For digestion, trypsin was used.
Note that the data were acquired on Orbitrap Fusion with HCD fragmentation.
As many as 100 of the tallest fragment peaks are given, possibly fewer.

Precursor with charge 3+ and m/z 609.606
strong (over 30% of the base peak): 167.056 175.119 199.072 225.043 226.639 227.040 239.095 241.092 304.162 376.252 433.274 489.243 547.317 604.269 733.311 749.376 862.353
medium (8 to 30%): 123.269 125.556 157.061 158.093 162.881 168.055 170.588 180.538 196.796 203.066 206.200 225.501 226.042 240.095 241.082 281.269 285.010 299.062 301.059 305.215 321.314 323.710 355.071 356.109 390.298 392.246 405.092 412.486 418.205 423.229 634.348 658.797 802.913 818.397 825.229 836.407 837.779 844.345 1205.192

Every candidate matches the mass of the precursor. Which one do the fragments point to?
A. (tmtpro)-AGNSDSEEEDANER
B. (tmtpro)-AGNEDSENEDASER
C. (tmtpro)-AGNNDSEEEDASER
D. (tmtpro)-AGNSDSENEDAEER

Choice A, (tmtpro)-AGNSDSEEEDANER. Ion types: b and y; matched: 13 for A, 5 for B, 5 for C and 9 for D.

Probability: 0.99
Fragment matches: 158.093 y1-NH3 | 175.119 y1 | 203.066 SD internal | 304.162 y2 | 305.215 cleaved tag | 376.252 b1 | 418.205 y3 | 433.274 b2 | 489.243 y4 | 547.317 b3 | 604.269 y5 | 634.348 b4 | 733.311 y6 | 749.376 b5 | 818.397 b6-H2O | 836.407 b6 | 844.345 y7-H2O | 862.353 y7